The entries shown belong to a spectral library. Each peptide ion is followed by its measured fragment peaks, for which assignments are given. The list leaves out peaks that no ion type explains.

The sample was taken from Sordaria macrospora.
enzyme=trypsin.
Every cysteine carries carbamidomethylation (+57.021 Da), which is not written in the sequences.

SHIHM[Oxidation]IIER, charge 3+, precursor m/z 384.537
m/z 84.045 intensiteit 28 imm. E-H2O
m/z 86.097 intensiteit 100 imm. L/I
m/z 110.072 intensiteit 100 imm. H
m/z 175.118 intensiteit 31 y1
m/z 225.099 intensiteit 26 b2
m/z 304.160 intensiteit 21 y2
m/z 338.181 intensiteit 17 b3
m/z 363.204 intensiteit 13 parent-CH4SO+++
m/z 417.245 intensiteit 52 y3
m/z 475.237 intensiteit 22 b4
m/z 530.326 intensiteit 37 y4
m/z 613.363 intensiteit 30 y5-CH4SO
Probability: 99%

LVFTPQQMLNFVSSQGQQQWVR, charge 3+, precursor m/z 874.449
m/z 213.159 intensiteit 24 b2
m/z 221.128 intensiteit 4 FT-CO internal
m/z 226.118 intensiteit 6 PQ internal
m/z 249.123 intensiteit 7 FT internal
m/z 274.187 intensiteit 13 y2
m/z 354.176 intensiteit 14 PQQ internal
m/z 360.228 intensiteit 7 b3
m/z 460.267 intensiteit 18 y3
m/z 485.217 intensiteit 6 PQQM internal
m/z 588.326 intensiteit 17 y4
m/z 598.304 intensiteit 7 PQQML internal
m/z 699.352 intensiteit 5 y5-NH3
m/z 712.339 intensiteit 12 PQQMLN internal
m/z 716.386 intensiteit 19 y5
m/z 844.443 intensiteit 14 y6
m/z 884.430 intensiteit 6 y7-NH3
m/z 901.463 intensiteit 76 y7
m/z 945.485 intensiteit 6 b8
m/z 1012.488 intensiteit 8 y8-NH3
m/z 1029.518 intensiteit 22 y8
m/z 1116.556 intensiteit 30 y9
m/z 1172.615 intensiteit 15 b10
m/z 1186.550 intensiteit 15 y10-NH3
m/z 1203.585 intensiteit 100 y10
m/z 1302.653 intensiteit 24 y11
m/z 1319.687 intensiteit 13 b11
Probability: 99%